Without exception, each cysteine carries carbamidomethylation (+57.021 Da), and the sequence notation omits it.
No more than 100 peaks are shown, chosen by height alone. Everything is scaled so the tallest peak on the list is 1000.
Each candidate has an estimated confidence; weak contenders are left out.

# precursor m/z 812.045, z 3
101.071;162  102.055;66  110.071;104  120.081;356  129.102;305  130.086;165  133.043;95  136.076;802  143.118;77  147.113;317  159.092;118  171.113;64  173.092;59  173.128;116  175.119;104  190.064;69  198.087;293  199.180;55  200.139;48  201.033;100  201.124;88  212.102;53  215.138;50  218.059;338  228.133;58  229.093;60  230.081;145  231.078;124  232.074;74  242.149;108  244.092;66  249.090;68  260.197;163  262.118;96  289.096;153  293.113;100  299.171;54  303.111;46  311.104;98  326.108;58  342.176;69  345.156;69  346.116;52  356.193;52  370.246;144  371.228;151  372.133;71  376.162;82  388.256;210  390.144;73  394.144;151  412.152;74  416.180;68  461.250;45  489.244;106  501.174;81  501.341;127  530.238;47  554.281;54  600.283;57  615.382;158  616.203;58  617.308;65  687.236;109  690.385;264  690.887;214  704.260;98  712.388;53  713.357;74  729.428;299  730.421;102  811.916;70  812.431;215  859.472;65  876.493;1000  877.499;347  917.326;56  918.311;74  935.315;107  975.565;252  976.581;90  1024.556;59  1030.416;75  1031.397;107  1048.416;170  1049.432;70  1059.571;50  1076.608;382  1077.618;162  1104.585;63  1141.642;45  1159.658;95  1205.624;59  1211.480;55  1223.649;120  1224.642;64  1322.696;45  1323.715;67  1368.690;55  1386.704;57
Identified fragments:
* 147.113 = y(1) +K
* 260.197 = y(2) +I
* 388.256 = y(3) +Q
* 501.341 = y(4) +I
* 615.382 = y(5) +N
* 729.428 = y(6) +N
* 876.493 = y(7) +F
* 975.565 = y(8) +V
* 1076.608 = y(9) +T
* 1223.649 = y(10) +M(+15.99)
* 1386.704 = y(11) +Y
* 218.059 = b(2) +GC
* 289.096 = b(3) +A
* 390.144 = b(4) +T
* 704.260 = b(7) +ENA
* 1048.416 = b(10) +CAL
* 1211.480 = b(11) +Y
* 129.102 = y(1)-H2O
* 130.086 = y(1)-NH3
* 370.246 = y(3)-H2O
* 371.228 = y(3)-NH3
* 859.472 = y(7)-NH3
* 1205.624 = y(10)-H2O
* 1368.690 = y(11)-H2O
* 372.133 = b(4)-H2O
* 501.174 = b(5)-H2O
* 616.203 = b(6)-NH3
* 687.236 = b(7)-NH3
* 917.326 = b(9)-H2O
* 918.311 = b(9)-NH3
* 1030.416 = b(10)-H2O
* 1031.397 = b(10)-NH3
* 190.064 = a(2)
* 173.092 = internal AT
* 173.128 = internal TV-CO
* 200.139 = internal NI-CO
* 201.124 = internal TV
* 228.133 = internal NI
* 229.093 = internal NN
* 231.078 = internal M(+15.99)T-H2O
* 232.074 = internal CA
* 242.149 = internal IQ
* 244.092 = internal EN
* 249.090 = internal M(+15.99)T
* 262.118 = internal FN
* 303.111 = internal ACA
* 311.104 = internal YM(+15.99)
* 342.176 = internal NNI
* 345.156 = internal CAL
* 346.116 = internal NAC
* 356.193 = internal NIQ
* 376.162 = internal FNN
* 394.144 = internal YM(+15.99)T-H2O
* 412.152 = internal YM(+15.99)T
* 416.180 = internal ATEN
* 489.244 = internal FNNI
* 101.071 = Imm-Q
* 102.055 = Imm-E
* 120.081 = Imm-F
* 133.043 = Imm-C(cam)
* 136.076 = Imm-Y
* 877.499 = y(7) iso1
* 1077.618 = y(9) iso1
* 1224.642 = y(10) iso1
Putative peptide: GCATENACALYM(+15.99)TVFNNIQIK
Reliability: almost certain
Also possible: none close
Elemental formula: C103H164N28O34S3
Explained intensity: 74%
Backbone bonds with an ion: 15 of 20
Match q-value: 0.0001
Neutral mass: 2433.113 Da

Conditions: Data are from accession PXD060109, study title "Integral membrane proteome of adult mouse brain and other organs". The sample derives from Mus musculus. Sample details: genotype: wild type; material: intestine; extract: integral membrane fraction (carbonate-extracted); time: adult. Proteolysis: trypsin.